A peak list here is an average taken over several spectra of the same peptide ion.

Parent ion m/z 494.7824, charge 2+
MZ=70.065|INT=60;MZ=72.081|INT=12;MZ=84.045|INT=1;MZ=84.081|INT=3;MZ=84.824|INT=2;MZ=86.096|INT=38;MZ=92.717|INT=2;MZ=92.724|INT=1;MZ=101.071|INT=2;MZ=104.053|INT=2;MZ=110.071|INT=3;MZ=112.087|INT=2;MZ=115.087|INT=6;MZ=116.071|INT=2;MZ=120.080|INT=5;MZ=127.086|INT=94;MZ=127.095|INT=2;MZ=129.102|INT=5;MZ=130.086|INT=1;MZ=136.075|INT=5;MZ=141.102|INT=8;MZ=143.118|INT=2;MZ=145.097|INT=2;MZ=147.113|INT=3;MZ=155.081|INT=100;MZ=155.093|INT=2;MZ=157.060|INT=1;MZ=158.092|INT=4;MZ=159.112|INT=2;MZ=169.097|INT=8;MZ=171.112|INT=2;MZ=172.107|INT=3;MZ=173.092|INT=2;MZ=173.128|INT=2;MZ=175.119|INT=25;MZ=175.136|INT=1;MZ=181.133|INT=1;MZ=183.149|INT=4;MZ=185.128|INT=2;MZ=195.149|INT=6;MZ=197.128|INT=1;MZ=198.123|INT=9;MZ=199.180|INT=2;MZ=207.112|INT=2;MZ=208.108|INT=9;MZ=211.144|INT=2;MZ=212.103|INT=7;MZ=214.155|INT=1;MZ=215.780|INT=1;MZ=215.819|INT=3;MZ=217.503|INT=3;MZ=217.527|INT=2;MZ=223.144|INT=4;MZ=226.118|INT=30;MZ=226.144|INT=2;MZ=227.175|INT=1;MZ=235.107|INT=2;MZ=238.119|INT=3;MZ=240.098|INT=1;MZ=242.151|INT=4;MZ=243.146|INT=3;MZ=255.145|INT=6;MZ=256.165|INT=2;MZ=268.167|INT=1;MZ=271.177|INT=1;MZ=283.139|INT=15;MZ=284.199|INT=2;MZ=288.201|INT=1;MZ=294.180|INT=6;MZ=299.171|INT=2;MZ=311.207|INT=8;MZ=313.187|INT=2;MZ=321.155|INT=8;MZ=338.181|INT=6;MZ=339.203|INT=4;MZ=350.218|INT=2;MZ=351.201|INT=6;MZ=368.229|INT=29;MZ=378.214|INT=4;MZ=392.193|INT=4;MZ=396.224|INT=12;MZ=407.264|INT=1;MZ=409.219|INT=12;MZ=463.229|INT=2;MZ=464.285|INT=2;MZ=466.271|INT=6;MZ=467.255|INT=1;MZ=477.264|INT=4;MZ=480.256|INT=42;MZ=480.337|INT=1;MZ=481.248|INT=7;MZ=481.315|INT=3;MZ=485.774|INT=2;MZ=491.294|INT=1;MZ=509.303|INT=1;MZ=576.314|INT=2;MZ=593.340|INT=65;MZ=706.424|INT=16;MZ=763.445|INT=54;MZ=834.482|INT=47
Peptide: GPAGLLAAYR
Probability correct: 99%
Intensity explained: 83%
From protein: Succinate dehydrogenase iron-sulfur subunit (sdhB, P07014)
Residues: 171-180
Protein's organism: Escherichia coli
Stretches of unproven order: none
Ion assignments:
b2: 155.08
a2: 127.09
y5: 593.34
Imm-P: 70.07
y7: 763.45
y8: 834.48
y4: 480.26
Imm-L/I: 86.10
b3: 226.12
a5: 368.23
y1: 175.12
y6: 706.42
b4: 283.14
y3: 409.22
b5: 396.22
b3-H2O: 208.11
a3: 198.12
y2-NH3: 321.16
internal PA: 169.10
internal PA-CO: 141.10
y9^2: 466.27
y2: 338.18
a4: 255.15
Imm-Y: 136.08
y1-NH3: 158.09
y3-NH3: 392.19
internal PAGL: 339.20
b5-H2O: 378.21
internal AGL: 242.15
a6: 481.32
internal AY-CO: 207.11
y4-NH3: 463.23
internal LL-CO: 199.18
internal AY: 235.11
precursor-H2O^2: 485.77
internal LAA: 256.17
internal GL: 171.11
internal GL-CO: 143.12
internal LA: 185.13
Imm-R-NH3: 112.09
y5-NH3: 576.31
internal GLL: 284.20
b6: 509.30
internal LL: 227.18
b6-H2O: 491.29

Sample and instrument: Organism: Escherichia coli. Frag. method: HCD.